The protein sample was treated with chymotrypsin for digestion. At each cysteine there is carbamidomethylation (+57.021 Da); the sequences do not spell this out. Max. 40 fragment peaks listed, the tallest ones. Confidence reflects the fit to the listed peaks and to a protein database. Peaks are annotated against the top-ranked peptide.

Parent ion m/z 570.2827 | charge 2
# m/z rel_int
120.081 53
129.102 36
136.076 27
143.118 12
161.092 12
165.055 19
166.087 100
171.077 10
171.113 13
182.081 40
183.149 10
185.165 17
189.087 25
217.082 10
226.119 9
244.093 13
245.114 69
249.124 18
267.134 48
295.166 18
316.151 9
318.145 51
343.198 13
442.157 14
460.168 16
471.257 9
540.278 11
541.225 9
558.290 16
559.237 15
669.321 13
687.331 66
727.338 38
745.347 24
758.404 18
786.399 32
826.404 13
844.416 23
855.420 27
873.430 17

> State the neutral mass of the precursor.
(m/z − 1.00728) × 2 = 1138.551 Da.

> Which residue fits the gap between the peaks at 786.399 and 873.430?
It works out to 87.031, which fits serine (S) (residue mass 87.032).

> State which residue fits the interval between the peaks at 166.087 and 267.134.
A gap of 101.047 fits threonine (T), residue mass 101.048.

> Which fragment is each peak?
166.087 [y1 +F] | 267.134 [y2 +T] | 343.198 [b3 +KVD] | 471.257 [b4 +Q] | 558.290 [b5 +S] | 687.331 [b6 +E] | 786.399 [b7 +V] | 873.430 [b8 +S] | 249.124 [y2-H2O] | 540.278 [b5-H2O] | 855.420 [b8-H2O] | 758.404 [a7] | 161.092 [int ST-CO] | 171.077 [int ST-H2O] | 189.087 [int ST] | 217.082 [int SE] | 244.093 [int DQ] | 316.151 [int SEV] | 460.168 [int DQSE] | 120.081 [imm(F)]

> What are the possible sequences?
KVDQSEVSTF, firm, 99%

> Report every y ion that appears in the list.
y1 and y2.